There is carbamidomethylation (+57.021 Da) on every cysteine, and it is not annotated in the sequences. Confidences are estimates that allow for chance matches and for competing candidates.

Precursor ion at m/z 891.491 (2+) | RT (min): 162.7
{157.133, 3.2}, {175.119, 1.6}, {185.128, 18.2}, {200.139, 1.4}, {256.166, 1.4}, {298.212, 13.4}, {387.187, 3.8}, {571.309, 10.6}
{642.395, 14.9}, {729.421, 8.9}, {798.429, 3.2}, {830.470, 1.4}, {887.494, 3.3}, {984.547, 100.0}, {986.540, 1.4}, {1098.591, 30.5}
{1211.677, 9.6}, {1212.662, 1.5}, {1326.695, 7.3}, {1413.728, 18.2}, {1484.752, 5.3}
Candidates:
1. IAIASDLNPGTSPALSVR (fair, 75%)
2. IALASDLNPGTSPGLSLR (speculative, 15%)
Different peptides fit this precursor.
Measured neutral mass: 1780.967 Da
Peak identities for the leading candidate:
175.119: y1
642.395: y6
729.421: y7
830.470: y8
887.494: y9
984.547: y10
1098.591: y11
1211.677: y12
1326.695: y13
1413.728: y14
1484.752: y15
185.128: b2
298.212: b3
571.309: b6
798.429: b8
157.133: a2
256.166: AIA internal
387.187: IASD internal

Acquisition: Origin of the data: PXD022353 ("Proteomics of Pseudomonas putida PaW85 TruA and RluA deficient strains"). This sample is of Pseudomonas putida KT2440 origin. The sample: strain: PaW85 (KT2440 isogenic); material: whole cells; genotype: wild type; medium: M9 glucose + casamino acids; time: mid-log phase. The digest was prepared with trypsin. The instrument used was LTQ Orbitrap XL.